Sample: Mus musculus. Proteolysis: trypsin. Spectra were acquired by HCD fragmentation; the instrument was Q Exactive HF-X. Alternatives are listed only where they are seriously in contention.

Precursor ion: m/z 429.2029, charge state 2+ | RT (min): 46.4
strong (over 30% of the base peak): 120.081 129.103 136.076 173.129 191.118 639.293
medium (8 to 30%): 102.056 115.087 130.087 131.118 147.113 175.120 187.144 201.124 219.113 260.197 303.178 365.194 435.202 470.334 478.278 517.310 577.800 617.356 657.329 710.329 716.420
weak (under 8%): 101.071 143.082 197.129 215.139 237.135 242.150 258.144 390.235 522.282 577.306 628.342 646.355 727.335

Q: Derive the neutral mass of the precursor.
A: Mass (neutral) 856.391 Da, computed as (m/z − 1.00728) × 2.

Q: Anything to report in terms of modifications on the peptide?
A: Yes. The peptide carries the following: carbamidomethylation on C5.

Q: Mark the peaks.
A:
immonium Q 101.071
immonium F 120.081
y1-H2O 129.103
y1-NH3 130.087
y1 147.113
a2 191.118
b2 219.113
y2-NH3 258.144
y3 435.202
y5 639.293
y6 710.329

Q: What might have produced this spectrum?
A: FAGFC(+57.02)QK 99%

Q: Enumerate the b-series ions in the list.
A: b2.

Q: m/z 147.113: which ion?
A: What appears at m/z 147.113 is y1, namely the last residue (K), charge 1+.

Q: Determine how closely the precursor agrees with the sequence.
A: Compared with the calculated m/z (429.2024), the error amounts to +1.3 ppm.

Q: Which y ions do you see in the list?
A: y1, y3, y5 and y6.